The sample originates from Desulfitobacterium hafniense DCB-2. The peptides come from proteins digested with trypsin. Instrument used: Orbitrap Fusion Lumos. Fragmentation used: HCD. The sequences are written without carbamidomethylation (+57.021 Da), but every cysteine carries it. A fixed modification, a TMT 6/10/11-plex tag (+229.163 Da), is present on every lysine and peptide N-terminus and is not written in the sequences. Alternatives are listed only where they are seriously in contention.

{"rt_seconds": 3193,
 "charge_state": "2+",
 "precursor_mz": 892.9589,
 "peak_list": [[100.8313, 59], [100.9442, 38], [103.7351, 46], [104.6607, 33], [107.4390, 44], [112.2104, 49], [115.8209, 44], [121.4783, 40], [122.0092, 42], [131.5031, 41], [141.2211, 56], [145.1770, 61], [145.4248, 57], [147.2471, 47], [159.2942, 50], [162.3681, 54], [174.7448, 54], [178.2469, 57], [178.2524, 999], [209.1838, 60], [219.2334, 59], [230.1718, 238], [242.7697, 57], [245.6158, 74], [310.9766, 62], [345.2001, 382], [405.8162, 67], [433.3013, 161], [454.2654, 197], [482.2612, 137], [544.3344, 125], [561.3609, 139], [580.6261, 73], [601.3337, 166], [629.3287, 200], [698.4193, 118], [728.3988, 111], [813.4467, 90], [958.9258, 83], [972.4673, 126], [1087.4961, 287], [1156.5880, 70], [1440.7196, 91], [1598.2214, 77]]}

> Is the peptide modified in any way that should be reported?
No, nothing to report.

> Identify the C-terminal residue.
K, lysine.

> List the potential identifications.
#1 DHFVEDDHQGK	0.99

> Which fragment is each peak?
- y2 +GK, 433.30
- y3 +Q, 561.36
- y4 +H, 698.42
- y5 +D, 813.45
- y8 +VED, 1156.59
- y10 +HF, 1440.72
- b1 +D, 345.20
- b2 +H, 482.26
- b3 +F, 629.33
- b4 +V, 728.40
- b6 +ED, 972.47
- b7 +D, 1087.50
- y3-NH3, 544.33
- a2, 454.27
- a3, 601.33
- tag ion, 230.17

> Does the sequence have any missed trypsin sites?
None.

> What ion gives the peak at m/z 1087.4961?
The peak at m/z 1087.4961 is the ion b7, which here means the first 7 residues (DHFVEDD), charge 1+.

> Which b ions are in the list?
b1, b2, b3, b4, b6 and b7.

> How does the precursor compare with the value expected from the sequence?
The calculated m/z is 892.9520, so the error is +7.7 ppm.